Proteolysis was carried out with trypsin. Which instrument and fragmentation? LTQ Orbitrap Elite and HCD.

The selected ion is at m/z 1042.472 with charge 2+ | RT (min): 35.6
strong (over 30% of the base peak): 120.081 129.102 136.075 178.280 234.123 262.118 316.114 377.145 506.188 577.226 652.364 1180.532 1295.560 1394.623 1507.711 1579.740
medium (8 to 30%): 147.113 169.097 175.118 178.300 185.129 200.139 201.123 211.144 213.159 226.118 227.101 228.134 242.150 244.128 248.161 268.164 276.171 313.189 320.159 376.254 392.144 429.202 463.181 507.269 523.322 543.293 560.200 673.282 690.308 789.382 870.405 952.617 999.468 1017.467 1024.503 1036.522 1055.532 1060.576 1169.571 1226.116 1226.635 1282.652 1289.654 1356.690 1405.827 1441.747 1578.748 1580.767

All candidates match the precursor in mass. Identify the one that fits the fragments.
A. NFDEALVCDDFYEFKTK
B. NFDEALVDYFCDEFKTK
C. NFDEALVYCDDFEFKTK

B, sequence NFDEALVDYFCDEFKTK.

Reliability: 0.99
Ion assignments:
F immonium: 120.081
y1-H2O: 129.102
Y immonium: 136.075
y1: 147.113
int. AL: 185.129
int. LV: 213.159
a2: 234.123
y2: 248.161
b2: 262.118
int. FK: 276.171
int. DEA: 316.114
y3: 376.254
b3: 377.145
int. FDE: 392.144
int. FDEA: 463.181
b4: 506.188
y4: 523.322
b5-NH3: 560.200
b5: 577.226
y5: 652.364
b6-NH3: 673.282
b6: 690.308
b7: 789.382
y7: 870.405
y8-H2O: 999.468
y8: 1017.467
y9: 1180.532
y10: 1295.560
y11: 1394.623
y12: 1507.711
y13: 1578.748
y13 isotope: 1579.740